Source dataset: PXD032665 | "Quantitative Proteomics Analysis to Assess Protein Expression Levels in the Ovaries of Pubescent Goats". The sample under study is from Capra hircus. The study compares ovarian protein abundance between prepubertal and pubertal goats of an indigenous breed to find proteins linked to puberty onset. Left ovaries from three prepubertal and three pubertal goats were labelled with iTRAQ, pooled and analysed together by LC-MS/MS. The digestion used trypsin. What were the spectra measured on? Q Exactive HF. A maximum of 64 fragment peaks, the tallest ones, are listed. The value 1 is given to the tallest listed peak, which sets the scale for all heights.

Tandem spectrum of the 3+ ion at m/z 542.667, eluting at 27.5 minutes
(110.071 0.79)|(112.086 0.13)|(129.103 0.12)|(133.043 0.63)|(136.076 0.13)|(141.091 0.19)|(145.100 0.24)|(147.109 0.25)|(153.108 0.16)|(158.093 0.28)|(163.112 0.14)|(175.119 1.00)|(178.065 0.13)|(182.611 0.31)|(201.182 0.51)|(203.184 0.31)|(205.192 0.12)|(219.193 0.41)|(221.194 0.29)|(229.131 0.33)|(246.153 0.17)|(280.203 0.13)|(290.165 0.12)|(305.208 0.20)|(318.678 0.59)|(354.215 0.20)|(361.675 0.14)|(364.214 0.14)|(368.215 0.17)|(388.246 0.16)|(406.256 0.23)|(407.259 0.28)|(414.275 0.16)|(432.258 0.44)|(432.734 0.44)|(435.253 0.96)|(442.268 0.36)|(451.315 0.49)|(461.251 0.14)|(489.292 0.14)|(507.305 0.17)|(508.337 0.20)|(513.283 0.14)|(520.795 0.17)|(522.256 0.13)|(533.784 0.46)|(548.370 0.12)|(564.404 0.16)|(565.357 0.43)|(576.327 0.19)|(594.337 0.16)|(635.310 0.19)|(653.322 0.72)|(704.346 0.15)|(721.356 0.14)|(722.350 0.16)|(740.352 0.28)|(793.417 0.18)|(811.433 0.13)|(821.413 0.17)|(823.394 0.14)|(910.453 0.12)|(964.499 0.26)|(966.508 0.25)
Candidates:
  [iTRAQ8plex]-HHGVEVVIK[iTRAQ8plex] [0.99]
Modifications: an iTRAQ 8-plex tag on the N-terminus and an iTRAQ 8-plex tag on K9
Explained intensity: 20%
Cleavages seen: 7 of 8
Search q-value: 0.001
Residues whose order the peaks leave open: none
Labelled peaks: {"451.315": "y1", "564.404": "y2", "442.268": "b1", "290.165": "b2²⁺", "318.678": "b3²⁺", "368.215": "b4²⁺", "432.734": "b5²⁺", "414.275": "a1", "110.071": "H immonium", "305.208": "tag ion"}